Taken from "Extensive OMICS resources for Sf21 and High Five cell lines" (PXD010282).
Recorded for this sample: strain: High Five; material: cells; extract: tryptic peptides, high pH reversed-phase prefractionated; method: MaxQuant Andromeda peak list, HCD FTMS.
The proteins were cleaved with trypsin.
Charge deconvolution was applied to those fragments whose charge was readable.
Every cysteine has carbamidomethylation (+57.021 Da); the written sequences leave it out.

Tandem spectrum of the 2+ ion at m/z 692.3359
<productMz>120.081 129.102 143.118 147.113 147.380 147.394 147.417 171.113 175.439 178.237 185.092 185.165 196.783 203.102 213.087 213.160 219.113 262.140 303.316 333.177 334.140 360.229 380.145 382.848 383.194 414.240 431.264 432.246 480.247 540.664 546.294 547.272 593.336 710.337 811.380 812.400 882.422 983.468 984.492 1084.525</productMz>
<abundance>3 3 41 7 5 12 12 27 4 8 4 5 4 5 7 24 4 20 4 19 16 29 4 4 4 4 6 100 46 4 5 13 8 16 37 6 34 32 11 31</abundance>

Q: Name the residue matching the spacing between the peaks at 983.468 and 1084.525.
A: Spacing 101.057 -> threonine (T), residue mass 101.048.

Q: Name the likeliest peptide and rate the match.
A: GLETTATYDPSTK
Posterior probability: 0.99
Alternative assignments: -

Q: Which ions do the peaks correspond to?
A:
* 432.25 = y4
* 143.12 = a2
* 811.38 = y7
* 882.42 = y8
* 983.47 = y9
* 1084.53 = y10
* 171.11 = b2
* 710.34 = y6
* 547.27 = y5
* 213.09 = int(DP)
* 147.11 = y1
* 203.10 = int(TT)
* 414.24 = y4-H2O
* 185.09 = int(PS)
* 383.19 = b4-H2O
* 380.15 = int(TYD)
* 129.10 = y1-H2O

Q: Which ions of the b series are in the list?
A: b2.

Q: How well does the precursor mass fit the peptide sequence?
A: From the calculated m/z, 692.3355, an error of +0.5 ppm follows.

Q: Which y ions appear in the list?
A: y1, y4, y5, y6, y7, y8, y9 and y10.

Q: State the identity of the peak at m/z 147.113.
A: The ion at m/z 147.113 is y1, corresponding to the last residue (K), charge 1+.